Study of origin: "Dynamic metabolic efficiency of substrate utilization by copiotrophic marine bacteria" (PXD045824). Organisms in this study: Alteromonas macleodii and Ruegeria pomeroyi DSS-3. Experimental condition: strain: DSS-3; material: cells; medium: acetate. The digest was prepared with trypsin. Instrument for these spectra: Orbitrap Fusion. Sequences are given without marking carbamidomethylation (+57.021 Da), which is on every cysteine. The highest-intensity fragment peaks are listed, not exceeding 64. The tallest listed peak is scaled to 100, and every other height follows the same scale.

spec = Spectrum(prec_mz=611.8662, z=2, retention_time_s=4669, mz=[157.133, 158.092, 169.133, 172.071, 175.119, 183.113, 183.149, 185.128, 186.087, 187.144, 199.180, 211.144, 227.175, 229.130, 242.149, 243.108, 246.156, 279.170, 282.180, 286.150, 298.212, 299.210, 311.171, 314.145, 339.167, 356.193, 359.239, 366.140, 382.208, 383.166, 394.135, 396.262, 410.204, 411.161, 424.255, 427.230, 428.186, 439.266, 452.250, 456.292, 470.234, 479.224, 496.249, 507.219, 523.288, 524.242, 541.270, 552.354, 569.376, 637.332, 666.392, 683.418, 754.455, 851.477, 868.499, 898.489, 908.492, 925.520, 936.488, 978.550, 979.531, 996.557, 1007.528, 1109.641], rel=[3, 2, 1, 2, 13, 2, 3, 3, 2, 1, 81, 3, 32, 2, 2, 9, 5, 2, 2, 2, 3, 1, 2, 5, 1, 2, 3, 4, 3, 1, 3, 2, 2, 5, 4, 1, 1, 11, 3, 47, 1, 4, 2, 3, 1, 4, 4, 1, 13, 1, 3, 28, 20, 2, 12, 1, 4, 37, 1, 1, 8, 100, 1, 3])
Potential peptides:
#1 LIAGNANLPLAR - 0.99
Error: -1.2 ppm | Bond coverage: 11 of 11 | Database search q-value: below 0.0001 | From protein: Ribose-phosphate pyrophosphokinase (prs, Q5LNP4) | Residues: 9-20
Assigned peaks: 996.557 (y(10)); 199.180 (a(2)); 456.292 (y(4)); 925.520 (y(9)); 227.175 (b(2)); 683.418 (y(6)); 754.455 (y(7)); 569.376 (y(5)); 175.119 (y(1)); 868.499 (y(8)); 439.266 (y(4)-NH3); 243.108 (AGN internal); 979.531 (y(10)-NH3); 314.145 (AGNA internal); 246.156 (y(2)); 908.492 (y(9)-NH3); 298.212 (b(3)); 452.250 (b(5)-NH3); 1109.641 (y(11)); 157.133 (IA-CO internal); 185.128 (IA internal); 666.392 (y(6)-NH3); 183.149 (LP-CO internal); 359.239 (y(3)); 211.144 (LP internal); 186.087 (NA internal); 158.092 (y(1)-NH3); 242.149 (IAG internal); 282.180 (PLA internal); 172.071 (GN internal); 229.130 (y(2)-NH3); 356.193 (IAGN internal); 851.477 (y(8)-NH3); 523.288 (b(6)-NH3); 552.354 (y(5)-NH3); 637.332 (b(7)-NH3)